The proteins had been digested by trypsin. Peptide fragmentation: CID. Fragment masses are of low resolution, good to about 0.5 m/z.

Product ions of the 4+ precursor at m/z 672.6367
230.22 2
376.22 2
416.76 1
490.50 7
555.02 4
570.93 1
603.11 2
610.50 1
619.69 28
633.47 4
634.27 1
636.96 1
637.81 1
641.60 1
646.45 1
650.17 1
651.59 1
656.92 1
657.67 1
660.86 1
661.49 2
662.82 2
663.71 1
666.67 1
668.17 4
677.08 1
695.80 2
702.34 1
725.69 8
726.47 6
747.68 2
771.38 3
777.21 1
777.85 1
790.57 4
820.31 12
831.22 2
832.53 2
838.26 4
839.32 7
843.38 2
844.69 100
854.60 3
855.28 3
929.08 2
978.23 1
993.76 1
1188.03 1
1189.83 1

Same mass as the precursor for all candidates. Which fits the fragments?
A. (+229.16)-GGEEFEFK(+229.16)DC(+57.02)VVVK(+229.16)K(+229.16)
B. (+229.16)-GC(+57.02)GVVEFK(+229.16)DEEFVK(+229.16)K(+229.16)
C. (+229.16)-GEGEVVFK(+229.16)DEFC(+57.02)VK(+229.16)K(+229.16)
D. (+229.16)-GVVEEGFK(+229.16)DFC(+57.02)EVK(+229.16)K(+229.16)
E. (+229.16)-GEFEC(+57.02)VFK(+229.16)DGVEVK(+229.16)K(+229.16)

B.

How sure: 99%
Fragment ions: 376.22 -> y1+; 490.50 -> y4++; 555.02 -> y5++; 619.69 -> y9+++ or y6++; 662.82 -> y10+++; 695.80 -> y11+++; 725.69 -> b9++; 771.38 -> b14+++; 790.57 -> b10++; 831.22 -> b6+